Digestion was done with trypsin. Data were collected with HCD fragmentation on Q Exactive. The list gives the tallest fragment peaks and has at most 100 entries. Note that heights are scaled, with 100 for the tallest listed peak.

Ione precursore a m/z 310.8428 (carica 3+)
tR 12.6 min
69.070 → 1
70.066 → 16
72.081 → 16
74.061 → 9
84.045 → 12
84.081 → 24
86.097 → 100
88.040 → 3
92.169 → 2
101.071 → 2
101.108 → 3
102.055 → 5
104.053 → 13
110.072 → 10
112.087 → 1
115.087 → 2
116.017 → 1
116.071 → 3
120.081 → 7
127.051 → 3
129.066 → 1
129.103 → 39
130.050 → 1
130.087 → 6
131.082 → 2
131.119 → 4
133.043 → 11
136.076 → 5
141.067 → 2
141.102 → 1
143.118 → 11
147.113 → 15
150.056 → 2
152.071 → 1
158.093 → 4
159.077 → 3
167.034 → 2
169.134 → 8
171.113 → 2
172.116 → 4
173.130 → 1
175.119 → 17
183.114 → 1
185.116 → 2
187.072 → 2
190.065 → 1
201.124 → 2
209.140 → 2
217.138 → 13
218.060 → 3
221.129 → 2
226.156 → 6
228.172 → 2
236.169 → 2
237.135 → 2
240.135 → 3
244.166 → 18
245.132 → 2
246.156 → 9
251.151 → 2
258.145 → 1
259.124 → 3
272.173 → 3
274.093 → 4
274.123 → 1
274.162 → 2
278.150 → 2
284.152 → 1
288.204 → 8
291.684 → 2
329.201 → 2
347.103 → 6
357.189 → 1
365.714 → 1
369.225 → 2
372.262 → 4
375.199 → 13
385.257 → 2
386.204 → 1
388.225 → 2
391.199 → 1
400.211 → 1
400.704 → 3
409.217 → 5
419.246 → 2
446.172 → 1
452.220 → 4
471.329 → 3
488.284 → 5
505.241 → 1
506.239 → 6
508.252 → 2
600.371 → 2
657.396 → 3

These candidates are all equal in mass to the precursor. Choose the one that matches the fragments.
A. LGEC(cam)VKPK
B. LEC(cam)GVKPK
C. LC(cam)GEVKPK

C
The matched b and y ions number 8 for A, 7 for B and 11 for C.

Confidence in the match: 0.99
What each peak is: imm. P (70.066); imm. V (72.081); y1²⁺ (74.061); imm. E-H2O (84.045); imm. K-NH3 (84.081); imm. L/I (86.097); imm. K (101.108); imm. E (102.055); y1-H2O (129.103); y1-NH3 (130.087); imm. C(cam) (133.043); y1 (147.113); y2-H2O (226.156); y4²⁺ (236.169); y2 (244.166); b2 (274.123); y5-H2O²⁺ (291.684); y6²⁺ (329.201); C(cam)GE internal (347.103); y3 (372.262); y7-H2O²⁺ (400.211); y7-NH3²⁺ (400.704); y7²⁺ (409.217); C(cam)GEV internal (446.172); y4 (471.329); y5 (600.371); y6 (657.396)